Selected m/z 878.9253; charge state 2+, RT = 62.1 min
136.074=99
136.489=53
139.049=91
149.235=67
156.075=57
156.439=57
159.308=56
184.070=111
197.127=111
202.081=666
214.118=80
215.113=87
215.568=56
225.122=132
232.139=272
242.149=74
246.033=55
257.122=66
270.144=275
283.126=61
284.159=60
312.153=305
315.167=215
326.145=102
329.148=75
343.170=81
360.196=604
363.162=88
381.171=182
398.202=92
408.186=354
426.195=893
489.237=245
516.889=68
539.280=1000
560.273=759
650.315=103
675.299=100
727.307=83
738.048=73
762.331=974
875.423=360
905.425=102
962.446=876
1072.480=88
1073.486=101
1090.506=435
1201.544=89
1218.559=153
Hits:
1. [-17.0265]-QISNLQQSISDAEQRG [0.99]
Error: -1.5 ppm
Intensity explained: 83%
Protein: Keratin, type II cytoskeletal 1 (KRT1, P04264)
Position in protein: 418-433
Species: Homo sapiens
Observed mass: 1755.836 Da
Annotation: internal SN-H2O = 184.070, a2 = 197.127, internal SN = 202.081, y2-NH3 = 215.113, b2 = 225.122, y2 = 232.139, internal LQ = 242.149, internal QQ = 257.122, a3 = 284.159, b3 = 312.153, internal ISN = 315.167, y3-NH3 = 343.170, y3 = 360.196, a4 = 398.202, b4-H2O = 408.186, b4 = 426.195, y4 = 489.237, b5 = 539.280, y5 = 560.273, b6-NH3 = 650.315, y6 = 675.299, y7 = 762.331, y8 = 875.423, y9 = 962.446, y10-NH3 = 1073.486, y10 = 1090.506, y11-NH3 = 1201.544, y11 = 1218.559

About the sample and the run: The sample material stems from Homo sapiens. Conditions of this sample: strain: HEK293; material: NOX4 co-immunoprecipitate from cell lysate; treatment: bait: anti-NOX4 antibody; mixed: NOX4 overexpressing versus control HEK293 cells; fraction: gel slice 01. Fragmentation method: HCD.